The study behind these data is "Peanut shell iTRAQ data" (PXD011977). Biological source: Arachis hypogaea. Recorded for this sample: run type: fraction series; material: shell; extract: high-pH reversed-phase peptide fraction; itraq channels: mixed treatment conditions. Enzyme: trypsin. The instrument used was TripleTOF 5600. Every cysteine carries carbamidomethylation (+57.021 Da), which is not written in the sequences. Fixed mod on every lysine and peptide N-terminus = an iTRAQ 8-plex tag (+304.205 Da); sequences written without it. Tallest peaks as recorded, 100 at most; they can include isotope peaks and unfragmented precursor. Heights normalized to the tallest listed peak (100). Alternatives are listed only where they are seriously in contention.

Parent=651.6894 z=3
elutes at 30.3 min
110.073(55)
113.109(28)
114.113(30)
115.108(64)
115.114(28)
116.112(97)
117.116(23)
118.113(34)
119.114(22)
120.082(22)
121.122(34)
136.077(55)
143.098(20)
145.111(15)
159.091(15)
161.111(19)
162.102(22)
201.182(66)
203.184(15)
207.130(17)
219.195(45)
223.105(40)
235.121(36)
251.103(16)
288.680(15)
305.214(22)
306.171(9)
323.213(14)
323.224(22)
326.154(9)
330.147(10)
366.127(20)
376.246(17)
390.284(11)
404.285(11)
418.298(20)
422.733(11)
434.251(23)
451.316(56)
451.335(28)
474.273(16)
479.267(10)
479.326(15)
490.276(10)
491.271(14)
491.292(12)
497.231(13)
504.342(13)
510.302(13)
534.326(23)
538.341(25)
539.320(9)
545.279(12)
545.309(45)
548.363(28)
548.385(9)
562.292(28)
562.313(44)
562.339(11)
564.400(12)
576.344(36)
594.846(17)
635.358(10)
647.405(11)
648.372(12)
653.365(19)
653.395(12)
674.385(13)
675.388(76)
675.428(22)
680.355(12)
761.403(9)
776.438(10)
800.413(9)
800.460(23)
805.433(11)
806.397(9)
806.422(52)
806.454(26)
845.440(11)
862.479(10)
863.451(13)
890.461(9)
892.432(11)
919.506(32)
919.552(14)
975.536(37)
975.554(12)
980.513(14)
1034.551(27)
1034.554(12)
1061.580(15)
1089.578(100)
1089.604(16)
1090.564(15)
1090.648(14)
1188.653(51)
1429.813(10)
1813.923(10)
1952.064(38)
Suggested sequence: EGALMLPHFN(deam)SK
How sure: secure, 98%
Chemical formula: C74[13C]14H141N21[15N]2O24S; Calculated monoisotopic mass: 1952.0651 Da; Precursor error: -9.6 ppm; Matched intensity: 34%; Bonds covered: 10 of 11; Precursor neutral mass: 1952.046 Da
Fragment ions: 110.073 [imm(H)], 113.109 [tag reporter], 114.113 [tag reporter], 115.108 [tag reporter], 115.114 [tag reporter], 116.112 [tag reporter], 117.116 [tag reporter], 118.113 [tag reporter], 119.114 [tag reporter], 121.122 [tag reporter], 434.251 [b1], 451.316 [y1], 491.271 [b2], 534.326 [a3], 538.341 [y2], 562.313 [b3], 635.358 [y3-18], 653.365 [y3], 675.388 [b4], 800.460 [y4], 806.454 [b5], 919.506 [b6], 1034.554 [y6]